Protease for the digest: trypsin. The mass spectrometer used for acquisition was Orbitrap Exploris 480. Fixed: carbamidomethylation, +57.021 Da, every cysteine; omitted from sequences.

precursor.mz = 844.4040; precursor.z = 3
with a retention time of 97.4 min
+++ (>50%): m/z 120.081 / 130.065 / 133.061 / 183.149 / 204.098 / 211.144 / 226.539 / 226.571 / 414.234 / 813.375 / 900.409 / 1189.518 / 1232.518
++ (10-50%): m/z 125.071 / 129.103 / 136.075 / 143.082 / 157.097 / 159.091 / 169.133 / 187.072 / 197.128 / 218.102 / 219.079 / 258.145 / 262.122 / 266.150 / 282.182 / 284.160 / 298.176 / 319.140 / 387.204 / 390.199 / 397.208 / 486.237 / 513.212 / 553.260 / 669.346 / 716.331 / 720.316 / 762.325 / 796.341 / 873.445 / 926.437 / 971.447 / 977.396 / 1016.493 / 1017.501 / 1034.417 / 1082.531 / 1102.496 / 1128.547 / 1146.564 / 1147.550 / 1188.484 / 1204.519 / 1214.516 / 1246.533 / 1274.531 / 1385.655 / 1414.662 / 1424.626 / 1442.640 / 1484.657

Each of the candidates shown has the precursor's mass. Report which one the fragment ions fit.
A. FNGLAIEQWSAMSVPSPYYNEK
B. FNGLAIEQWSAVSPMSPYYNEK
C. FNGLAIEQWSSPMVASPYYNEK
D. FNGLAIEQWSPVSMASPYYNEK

D
Matched b and y fragment ions: 10 for A, 10 for B, 11 for C and 13 for D.

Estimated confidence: secure
Annotated peaks:
- 120.08: imm F
- 129.10: y1-H2O
- 136.08: imm Y
- 159.09: imm W
- 258.15: y2-H2O
- 262.12: b2
- 266.15: SPV-H2O internal
- 284.16: SPV internal
- 319.14: b3
- 390.20: y3
- 486.24: b5-NH3
- 553.26: y4
- 716.33: y5
- 796.34: y6-NH3
- 813.38: y6
- 873.45: b8
- 900.41: y7
- 971.45: y8
- 1102.50: y9
- 1128.55: b10-H2O
- 1146.56: b10
- 1189.52: y10
- 1385.66: y12